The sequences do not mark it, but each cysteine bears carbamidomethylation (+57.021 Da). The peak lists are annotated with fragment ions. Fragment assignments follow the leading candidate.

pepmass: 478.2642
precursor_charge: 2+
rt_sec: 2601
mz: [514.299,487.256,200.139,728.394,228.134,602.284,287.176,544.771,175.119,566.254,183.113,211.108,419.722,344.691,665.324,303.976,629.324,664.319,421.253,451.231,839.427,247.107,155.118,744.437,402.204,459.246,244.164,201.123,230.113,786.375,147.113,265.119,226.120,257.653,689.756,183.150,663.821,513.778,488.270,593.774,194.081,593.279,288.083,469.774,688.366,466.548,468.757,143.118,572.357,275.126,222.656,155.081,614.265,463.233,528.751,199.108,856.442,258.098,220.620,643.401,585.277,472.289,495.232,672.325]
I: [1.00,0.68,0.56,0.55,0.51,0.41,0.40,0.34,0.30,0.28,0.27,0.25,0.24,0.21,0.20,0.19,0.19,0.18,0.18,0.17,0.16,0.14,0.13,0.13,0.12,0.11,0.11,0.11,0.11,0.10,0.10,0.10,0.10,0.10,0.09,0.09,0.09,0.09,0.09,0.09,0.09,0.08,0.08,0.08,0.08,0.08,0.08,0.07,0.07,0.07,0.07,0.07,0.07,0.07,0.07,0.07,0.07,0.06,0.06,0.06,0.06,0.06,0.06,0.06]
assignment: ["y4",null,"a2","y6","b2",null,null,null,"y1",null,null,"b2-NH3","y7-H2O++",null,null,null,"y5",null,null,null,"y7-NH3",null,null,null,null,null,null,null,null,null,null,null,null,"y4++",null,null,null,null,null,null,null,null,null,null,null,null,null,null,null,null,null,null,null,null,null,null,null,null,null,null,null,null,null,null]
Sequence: VQVDPLER
Probability: 99%
Modifications: none | Matched intensity: 35% | From protein: MICOS complex subunit MIC25 (CHCHD6, Q32L35) | Protein positions: 83-90 | Neutral mass: 954.514 Da

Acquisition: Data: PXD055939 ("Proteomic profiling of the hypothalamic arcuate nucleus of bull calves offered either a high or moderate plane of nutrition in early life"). The sample derives from Bos taurus. Conditions of this sample: material: hypothalamic arcuate nucleus. Enzyme: trypsin. How were the spectra acquired? On Q Exactive HF, using HCD.